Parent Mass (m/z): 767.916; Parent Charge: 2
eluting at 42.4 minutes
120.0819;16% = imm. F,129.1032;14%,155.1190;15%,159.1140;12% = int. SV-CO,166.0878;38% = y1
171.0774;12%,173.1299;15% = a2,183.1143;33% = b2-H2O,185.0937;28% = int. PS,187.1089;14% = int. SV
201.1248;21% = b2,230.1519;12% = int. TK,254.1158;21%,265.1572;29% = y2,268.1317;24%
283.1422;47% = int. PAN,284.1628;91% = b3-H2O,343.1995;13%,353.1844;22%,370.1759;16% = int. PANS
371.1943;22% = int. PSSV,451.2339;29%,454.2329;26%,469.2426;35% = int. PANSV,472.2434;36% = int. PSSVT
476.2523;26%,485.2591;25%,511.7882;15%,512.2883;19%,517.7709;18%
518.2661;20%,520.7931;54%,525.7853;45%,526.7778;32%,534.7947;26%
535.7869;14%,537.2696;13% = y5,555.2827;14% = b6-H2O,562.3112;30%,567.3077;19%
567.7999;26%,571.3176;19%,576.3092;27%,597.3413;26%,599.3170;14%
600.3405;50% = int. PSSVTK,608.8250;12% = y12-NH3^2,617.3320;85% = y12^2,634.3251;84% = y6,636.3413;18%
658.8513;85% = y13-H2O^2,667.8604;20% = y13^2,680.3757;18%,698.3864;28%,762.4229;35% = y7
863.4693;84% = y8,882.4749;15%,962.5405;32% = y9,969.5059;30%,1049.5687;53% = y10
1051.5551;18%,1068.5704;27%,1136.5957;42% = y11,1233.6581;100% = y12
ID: LSTPSSVTKPANSVF [99%]
Modifications: none; Precursor neutral mass: 1533.817 Da; Stretches of unproven order: L1-S2, A11-S13

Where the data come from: The sample was taken from Homo sapiens. The data were collected using HCD fragmentation.